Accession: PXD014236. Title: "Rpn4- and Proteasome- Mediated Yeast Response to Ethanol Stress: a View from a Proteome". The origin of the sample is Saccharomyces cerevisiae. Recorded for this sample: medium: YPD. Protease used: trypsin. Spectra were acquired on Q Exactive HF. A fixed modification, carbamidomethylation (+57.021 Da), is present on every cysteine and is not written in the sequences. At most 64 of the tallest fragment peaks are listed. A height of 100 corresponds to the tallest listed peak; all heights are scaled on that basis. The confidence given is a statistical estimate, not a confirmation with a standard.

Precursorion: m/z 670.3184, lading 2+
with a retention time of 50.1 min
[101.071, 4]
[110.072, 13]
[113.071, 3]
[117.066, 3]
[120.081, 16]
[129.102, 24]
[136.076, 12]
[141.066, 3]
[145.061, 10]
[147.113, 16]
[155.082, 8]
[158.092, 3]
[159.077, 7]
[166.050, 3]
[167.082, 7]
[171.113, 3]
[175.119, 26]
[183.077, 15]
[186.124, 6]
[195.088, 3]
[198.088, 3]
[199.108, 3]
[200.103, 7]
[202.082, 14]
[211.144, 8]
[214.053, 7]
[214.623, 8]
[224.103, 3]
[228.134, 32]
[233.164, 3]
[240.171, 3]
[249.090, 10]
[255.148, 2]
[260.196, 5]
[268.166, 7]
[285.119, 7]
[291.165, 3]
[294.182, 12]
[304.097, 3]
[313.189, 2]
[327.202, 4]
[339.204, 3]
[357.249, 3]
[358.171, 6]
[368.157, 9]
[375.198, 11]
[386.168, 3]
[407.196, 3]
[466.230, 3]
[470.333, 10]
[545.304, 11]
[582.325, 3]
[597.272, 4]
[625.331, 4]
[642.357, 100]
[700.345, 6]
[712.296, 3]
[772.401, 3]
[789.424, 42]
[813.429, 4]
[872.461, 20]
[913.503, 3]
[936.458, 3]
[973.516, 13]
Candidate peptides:
1. SGGTTM[+15.9949]FPGIAER (0.99)
Mods: oxidation on M6
Elemental formula: C56H90N16O20S
Theoretical neutral mass: 1338.6238 Da
Share of listed intensity explained: 56%
Protein's organism: Saccharomyces cerevisiae
Termini: one end was not made by the enzyme
Ions assigned: y6 at 642.357, y7 at 789.424, y1 at 175.119, y8-CH4SO at 872.461, Imm-F at 120.081, b3 at 202.082, y9-CH4SO at 973.516, y5 at 545.304, y3 at 375.198, b2 at 145.061, int TM[+15.9949] at 249.090, int PG at 155.082, int PGI at 268.166, int GT at 159.077, b4-H2O at 285.119, y3-NH3 at 358.171, y6-NH3 at 625.331, y8 at 936.458, int GT-H2O at 141.066, y1-NH3 at 158.092, b5-H2O at 386.168, int PGIA at 339.204, int GI at 171.113, y7-NH3 at 772.401, a2 at 117.066